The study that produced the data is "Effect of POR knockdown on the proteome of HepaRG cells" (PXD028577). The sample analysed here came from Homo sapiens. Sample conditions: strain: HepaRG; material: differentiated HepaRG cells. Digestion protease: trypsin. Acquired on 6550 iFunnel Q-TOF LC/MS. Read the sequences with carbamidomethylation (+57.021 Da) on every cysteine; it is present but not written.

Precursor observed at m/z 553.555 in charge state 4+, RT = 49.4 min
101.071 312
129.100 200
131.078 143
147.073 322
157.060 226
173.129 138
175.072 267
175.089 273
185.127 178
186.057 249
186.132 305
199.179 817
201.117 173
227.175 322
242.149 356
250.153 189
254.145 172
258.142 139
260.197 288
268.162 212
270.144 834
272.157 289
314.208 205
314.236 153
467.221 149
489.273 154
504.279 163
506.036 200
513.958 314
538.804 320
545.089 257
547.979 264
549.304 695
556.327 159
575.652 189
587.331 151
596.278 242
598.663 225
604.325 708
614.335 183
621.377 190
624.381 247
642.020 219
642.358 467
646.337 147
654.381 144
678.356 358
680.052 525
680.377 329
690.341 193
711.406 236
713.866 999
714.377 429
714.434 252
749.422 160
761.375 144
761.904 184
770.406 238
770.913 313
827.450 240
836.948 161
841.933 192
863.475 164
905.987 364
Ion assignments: 260.197 -> y2 | 624.381 -> y6 | 678.356 -> y12^2 | 713.866 -> y13^2 | 770.406 -> y14^2 | 905.987 -> y17^2 | 604.325 -> y17^3 | 642.020 -> y18^3 | 175.072 -> b2 | 129.100 -> y1-18 | 314.208 -> y3-17 | 761.904 -> y14-17^2 | 157.060 -> b2-18 | 270.144 -> b3-18 | 654.381 -> b7-18 | 549.304 -> p-17^4 | 642.358 -> y18^3 isotope | 770.913 -> y14^2 isotope
Potential peptides: {"SSLLSALLAEMDKVEGHVAIK": "probable"}
Modified residues: none; Elemental formula: C97H167N25O31S; Intensity explained: 39%; Backbone bonds with an ion: 8 of 20; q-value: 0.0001; Observed mass: 2210.191 Da